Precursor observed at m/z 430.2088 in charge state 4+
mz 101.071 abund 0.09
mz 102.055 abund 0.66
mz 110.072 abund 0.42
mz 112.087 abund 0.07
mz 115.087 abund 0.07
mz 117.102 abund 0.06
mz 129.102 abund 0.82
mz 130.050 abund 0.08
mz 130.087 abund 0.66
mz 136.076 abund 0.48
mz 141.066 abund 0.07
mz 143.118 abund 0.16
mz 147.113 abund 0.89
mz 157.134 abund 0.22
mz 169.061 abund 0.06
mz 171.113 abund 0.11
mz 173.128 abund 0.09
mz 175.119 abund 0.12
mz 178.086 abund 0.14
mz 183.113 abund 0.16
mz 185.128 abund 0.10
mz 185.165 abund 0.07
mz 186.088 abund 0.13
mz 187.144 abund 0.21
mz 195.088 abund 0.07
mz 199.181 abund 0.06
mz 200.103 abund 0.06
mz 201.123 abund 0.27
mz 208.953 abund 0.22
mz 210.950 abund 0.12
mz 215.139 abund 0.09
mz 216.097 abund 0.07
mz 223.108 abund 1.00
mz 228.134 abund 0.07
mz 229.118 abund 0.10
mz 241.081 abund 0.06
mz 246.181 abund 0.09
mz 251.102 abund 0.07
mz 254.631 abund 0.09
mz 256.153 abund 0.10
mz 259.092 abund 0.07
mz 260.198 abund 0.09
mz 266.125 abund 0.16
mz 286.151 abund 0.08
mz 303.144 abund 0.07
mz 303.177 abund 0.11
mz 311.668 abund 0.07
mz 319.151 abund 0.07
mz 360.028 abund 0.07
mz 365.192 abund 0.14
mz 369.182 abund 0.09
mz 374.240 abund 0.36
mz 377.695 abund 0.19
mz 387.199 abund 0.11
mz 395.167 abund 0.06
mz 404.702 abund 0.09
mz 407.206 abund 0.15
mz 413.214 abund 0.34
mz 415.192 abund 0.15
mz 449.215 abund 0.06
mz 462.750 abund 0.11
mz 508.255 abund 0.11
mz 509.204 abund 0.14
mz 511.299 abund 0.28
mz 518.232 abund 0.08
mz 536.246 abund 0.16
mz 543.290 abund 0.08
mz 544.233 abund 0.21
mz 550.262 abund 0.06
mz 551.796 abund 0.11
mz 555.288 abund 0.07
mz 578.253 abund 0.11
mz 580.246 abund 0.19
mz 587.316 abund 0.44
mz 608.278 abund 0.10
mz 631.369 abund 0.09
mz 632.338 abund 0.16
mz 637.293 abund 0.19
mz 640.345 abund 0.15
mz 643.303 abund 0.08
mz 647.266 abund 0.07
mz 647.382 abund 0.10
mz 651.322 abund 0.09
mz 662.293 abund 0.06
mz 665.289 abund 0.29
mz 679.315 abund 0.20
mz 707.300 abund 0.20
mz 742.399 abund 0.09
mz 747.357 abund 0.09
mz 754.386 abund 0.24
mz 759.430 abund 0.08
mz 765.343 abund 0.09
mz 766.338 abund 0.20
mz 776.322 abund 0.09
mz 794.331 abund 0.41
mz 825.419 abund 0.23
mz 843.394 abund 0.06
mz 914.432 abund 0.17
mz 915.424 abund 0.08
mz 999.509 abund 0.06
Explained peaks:
102.06  imm(E)
110.07  imm(H)
112.09  imm(R-NH3)
129.10  y1-H2O
130.09  y1-NH3
136.08  imm(Y)
143.12  int. VA-CO
147.11  y1
171.11  int. VA
186.09  int. AN
195.09  int. HG
201.12  int. EV-CO
223.11  a2
228.13  int. GAV
229.12  int. EV
241.08  int. EE-H2O
246.18  y2
251.10  b2
256.15  y5++
259.09  int. EE
266.13  int. HGA
286.15  int. RE
311.67  y6-H2O++
365.19  int. HGAV
369.18  y7-NH3++
374.24  y4
377.70  y7++
395.17  int. EHGA
404.70  y8-NH3++
407.21  b3
413.21  y8++
415.19  int. REE
449.22  int. YRE
462.75  y9++
508.26  a4
511.30  y5
518.23  b4-H2O
536.25  b4
544.23  int. REEE
578.25  int. YREE
637.29  a5
640.35  y6
665.29  b5
754.39  y7
766.34  a6
776.32  b6-H2O
794.33  b6
825.42  y8
Candidate: SYREEEVANEHGAVK
Conf.: secure
Chemical formula: C72H112N22O27
Calculated mass: 1716.8067 Da
Precursor error: -0.4 ppm
Bonds covered: 12 of 14
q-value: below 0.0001
Organism: Drosophila melanogaster
Observed mass: 1716.806 Da

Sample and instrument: Sample origin: Drosophila melanogaster. Proteolysis was carried out with trypsin. Setup: Q Exactive, HCD.